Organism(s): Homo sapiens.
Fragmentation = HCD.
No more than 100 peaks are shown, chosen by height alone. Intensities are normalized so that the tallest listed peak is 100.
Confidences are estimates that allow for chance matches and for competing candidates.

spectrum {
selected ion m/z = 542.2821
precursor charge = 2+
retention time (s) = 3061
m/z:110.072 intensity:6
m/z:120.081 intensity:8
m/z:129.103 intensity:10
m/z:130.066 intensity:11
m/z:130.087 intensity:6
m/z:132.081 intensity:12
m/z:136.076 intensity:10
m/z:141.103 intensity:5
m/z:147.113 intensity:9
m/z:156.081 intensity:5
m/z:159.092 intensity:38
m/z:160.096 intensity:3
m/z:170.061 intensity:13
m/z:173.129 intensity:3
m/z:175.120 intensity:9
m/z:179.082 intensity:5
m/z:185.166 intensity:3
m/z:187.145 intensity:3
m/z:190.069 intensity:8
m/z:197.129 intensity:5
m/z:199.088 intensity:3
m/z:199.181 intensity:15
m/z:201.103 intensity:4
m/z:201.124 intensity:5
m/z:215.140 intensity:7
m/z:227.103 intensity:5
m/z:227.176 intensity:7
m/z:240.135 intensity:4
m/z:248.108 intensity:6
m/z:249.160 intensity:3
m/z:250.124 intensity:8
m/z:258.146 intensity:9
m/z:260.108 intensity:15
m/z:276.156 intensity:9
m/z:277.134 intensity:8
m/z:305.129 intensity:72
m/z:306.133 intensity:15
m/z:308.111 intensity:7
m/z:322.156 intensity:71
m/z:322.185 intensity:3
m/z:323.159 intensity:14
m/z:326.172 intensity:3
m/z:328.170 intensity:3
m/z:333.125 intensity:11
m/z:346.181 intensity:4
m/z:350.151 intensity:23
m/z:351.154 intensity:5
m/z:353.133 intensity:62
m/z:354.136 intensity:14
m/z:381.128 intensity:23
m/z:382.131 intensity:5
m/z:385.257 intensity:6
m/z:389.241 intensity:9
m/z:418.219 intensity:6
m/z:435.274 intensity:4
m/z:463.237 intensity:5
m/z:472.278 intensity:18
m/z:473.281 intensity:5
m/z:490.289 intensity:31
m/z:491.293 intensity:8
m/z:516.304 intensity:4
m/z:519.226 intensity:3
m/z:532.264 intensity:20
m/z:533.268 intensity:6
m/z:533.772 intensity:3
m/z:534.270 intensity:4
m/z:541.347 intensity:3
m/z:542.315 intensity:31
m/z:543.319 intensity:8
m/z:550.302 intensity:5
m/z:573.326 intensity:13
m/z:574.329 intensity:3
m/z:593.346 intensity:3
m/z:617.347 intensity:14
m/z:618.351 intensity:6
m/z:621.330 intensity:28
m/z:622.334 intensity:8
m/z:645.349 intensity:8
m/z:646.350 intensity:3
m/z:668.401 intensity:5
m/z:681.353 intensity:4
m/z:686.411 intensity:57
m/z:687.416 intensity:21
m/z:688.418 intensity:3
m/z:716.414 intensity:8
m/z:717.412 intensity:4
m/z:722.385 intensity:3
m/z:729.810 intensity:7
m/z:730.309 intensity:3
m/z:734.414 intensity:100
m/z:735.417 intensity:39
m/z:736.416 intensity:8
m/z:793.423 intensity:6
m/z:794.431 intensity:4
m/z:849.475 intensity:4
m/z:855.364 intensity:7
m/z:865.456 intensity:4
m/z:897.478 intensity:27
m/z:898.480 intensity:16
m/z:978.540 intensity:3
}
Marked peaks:
- 129.103: y1-H2O
- 130.087: y1-NH3
- 136.076: Y immonium
- 147.113: y1
- 159.092: W immonium
- 160.096: W immonium M+1
- 258.146: y2-H2O
- 276.156: y2
- 322.156: a2
- 323.159: a2 M+1
- 328.170: internal LMT-H2O
- 346.181: internal LMT
- 350.151: b2
- 351.154: b2 M+1
- 389.241: y3
- 463.237: b3
- 472.278: y4-H2O
- 473.281: y4-H2O M+1
- 490.289: y4
- 491.293: y4 M+1
- 621.330: y5
- 622.334: y5 M+1
- 734.414: y6
- 735.417: y6 M+1
- 736.416: y6 M+2
- 897.478: y7
- 898.480: y7 M+1
Call: WYLMTLEK
How sure: secure, 99%
Runners-up: none close
Calculated monoisotopic mass: 1082.5471 Da; Precursor mass error: +2.4 ppm; Intensity explained: 43%; Cleavages seen: 7 of 7; Species: Homo sapiens